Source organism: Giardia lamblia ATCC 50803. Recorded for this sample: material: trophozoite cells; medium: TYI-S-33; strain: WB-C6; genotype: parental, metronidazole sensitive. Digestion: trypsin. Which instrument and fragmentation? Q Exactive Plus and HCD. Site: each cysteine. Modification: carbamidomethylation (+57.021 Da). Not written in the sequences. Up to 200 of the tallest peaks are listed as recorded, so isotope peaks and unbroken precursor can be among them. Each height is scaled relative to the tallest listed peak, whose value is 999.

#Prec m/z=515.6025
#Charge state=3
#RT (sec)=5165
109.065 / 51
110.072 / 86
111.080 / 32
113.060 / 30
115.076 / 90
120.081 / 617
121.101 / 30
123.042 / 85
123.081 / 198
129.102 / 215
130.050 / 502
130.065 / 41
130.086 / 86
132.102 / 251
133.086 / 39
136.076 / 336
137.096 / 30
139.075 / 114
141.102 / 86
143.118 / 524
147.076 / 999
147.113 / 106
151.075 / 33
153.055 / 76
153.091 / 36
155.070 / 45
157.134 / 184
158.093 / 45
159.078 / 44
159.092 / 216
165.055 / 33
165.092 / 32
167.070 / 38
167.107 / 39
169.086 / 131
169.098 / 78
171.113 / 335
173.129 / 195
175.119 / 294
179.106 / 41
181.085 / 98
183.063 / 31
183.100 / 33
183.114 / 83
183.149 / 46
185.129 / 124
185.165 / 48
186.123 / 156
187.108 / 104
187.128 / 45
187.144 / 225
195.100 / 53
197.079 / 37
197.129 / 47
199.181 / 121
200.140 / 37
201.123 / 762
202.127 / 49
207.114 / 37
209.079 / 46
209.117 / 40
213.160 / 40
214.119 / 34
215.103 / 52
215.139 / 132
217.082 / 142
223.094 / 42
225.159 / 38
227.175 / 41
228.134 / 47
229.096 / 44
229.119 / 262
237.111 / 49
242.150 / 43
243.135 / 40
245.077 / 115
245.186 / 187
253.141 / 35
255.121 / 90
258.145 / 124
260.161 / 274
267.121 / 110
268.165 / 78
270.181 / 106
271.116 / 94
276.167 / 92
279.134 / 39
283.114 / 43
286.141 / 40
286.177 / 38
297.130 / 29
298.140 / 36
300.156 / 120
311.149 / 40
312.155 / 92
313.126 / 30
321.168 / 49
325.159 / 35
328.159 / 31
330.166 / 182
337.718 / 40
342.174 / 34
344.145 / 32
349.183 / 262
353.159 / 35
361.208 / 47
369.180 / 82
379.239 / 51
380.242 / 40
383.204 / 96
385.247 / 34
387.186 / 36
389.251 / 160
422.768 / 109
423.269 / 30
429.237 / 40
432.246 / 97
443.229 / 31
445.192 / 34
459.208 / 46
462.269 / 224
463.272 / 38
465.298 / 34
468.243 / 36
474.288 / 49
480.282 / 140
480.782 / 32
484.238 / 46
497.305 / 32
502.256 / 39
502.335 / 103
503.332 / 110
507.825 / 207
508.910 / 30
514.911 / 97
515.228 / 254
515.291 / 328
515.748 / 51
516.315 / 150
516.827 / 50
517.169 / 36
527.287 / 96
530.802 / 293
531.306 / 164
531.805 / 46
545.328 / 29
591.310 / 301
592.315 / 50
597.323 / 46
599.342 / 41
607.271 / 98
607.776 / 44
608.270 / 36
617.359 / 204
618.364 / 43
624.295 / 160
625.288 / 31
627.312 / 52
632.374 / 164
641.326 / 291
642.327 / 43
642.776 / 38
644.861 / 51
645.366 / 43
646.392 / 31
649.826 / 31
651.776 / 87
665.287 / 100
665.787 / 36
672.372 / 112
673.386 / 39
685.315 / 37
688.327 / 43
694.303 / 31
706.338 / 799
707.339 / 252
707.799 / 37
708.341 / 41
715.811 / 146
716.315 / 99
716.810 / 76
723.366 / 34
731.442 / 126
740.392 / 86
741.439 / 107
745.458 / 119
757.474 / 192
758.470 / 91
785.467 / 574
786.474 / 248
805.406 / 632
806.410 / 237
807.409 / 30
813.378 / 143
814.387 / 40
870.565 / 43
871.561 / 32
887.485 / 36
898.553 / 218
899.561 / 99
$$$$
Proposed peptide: IADLNNVVDELSSR (confidence 99%)
Mods: none
Chemical formula: C64H109N19O25
Monoisotopic mass: 1543.7842 Da
Observed mass: 1543.786 Da
Assignments: 157.134 a2, 158.093 y1-NH3, 175.119 y1, 185.129 b2, 300.156 b3, 312.155 int ELS-H2O, 328.159 int NNV, 330.166 int ELS, 344.145 int VDE, 349.183 y3, 445.192 int DELS, 462.269 y4, 463.272 y4 iso1, 527.287 b5, 591.310 y5, 592.315 y5 iso1, 624.295 b6-NH3, 641.326 b6, 642.327 b6 iso1, 688.327 y6-H2O, 706.338 y6, 707.339 y6 iso1, 708.341 y6 iso2, 723.366 b7-NH3, 740.392 b7, 805.406 y7, 806.410 y7 iso1, 807.409 y7 iso2